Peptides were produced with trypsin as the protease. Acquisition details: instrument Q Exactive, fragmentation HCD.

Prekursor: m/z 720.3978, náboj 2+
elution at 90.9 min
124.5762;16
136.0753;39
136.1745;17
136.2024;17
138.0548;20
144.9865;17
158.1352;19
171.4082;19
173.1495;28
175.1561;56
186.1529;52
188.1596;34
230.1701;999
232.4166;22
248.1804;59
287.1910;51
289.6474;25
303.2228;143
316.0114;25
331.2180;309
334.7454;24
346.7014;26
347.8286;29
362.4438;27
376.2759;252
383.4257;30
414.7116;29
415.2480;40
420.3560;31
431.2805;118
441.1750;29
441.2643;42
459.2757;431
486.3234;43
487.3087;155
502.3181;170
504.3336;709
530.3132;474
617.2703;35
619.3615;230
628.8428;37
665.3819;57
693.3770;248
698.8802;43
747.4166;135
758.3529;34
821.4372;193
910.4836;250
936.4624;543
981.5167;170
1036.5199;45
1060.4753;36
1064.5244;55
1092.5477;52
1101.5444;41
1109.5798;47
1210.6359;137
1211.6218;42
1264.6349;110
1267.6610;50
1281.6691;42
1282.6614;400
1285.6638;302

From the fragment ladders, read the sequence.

In neutral form, the 2+ precursor at m/z 720.3978 has a mass of 1438.781 Da.

In the y series, reading runs from the C-terminus and begins at water plus a proton (19.018):
y1 376.2759: +357.2581 = K(+229.16)
y2 504.3336: +128.0577 = Q
y3 619.3615: +115.0279 = D
y4 747.4166: +128.0551 = Q
y5 910.4836: +163.0670 = Y
y6 981.5167: +71.0331 = A
y7 1109.5798: +128.0631 = Q
Difference between MH+ and the last y ion: 330.21 = T with the terminal +229.16

b ions, from the N-terminus, starting at a proton (1.007):
b1 331.2180: +330.2107 = T with the terminal +229.16
b2 459.2757: +128.0577 = Q
b3 530.3132: +71.0375 = A
b4 693.3770: +163.0638 = Y
b5 821.4372: +128.0602 = Q
b6 936.4624: +115.0252 = D
b7 1064.5244: +128.0620 = Q
The last b ion falls 357.25 short of MH+ minus water, which corresponds to K(+229.16)

The match is [TMT6plex]-TQAYQDQK[TMT6plex] (calculated mass 1438.782 Da).

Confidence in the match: high
Assignments: 376.28 y1 | 504.33 y2 | 619.36 y3 | 747.42 y4 | 910.48 y5 | 981.52 y6 | 1109.58 y7 | 331.22 b1 | 459.28 b2 | 530.31 b3 | 693.38 b4 | 821.44 b5 | 936.46 b6 | 1064.52 b7 | 486.32 y2-H2O | 487.31 y2-NH3 | 1092.55 y7-NH3 | 441.26 b2-H2O | 303.22 a1 | 431.28 a2 | 502.32 a3 | 665.38 a4 | 1036.52 a7 | 136.08 immonium Y | 230.17 intact tag